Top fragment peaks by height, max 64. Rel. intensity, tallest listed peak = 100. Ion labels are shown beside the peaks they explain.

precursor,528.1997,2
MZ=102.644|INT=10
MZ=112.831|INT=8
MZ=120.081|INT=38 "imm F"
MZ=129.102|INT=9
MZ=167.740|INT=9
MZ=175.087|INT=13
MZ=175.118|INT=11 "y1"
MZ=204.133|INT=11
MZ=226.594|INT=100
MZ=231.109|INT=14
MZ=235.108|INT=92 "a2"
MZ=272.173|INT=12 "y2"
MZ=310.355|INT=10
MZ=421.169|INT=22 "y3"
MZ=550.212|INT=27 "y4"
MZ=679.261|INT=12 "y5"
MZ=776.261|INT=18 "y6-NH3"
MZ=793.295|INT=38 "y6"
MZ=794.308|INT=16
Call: DFNEEC[Methylthio]PR
Estimated confidence: near certain, 99%
Also possible: none found
Elemental formula: C42H62N12O16S2; Monoisotopic mass: 1054.3848 Da; Precursor error: +0.0 ppm; Bond coverage: 6 of 7; Protein match: Scaffold protein ILK (ILK, Q13418); Taxon: Homo sapiens; Precursor neutral mass: 1054.385 Da; Residues whose order the peaks leave open: D1-F2

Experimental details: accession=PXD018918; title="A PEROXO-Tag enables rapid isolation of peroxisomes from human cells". The biological material was derived from Homo sapiens. Sample conditions: strain: HEK293T; material: whole-cell lysate; extract: none (whole-cell digest); pool: Control-PEROXO and HA-PEROXO cells combined, high pH fractionated. Protein digestion was performed with trypsin. Acquisition instrument: Q Exactive HF-X.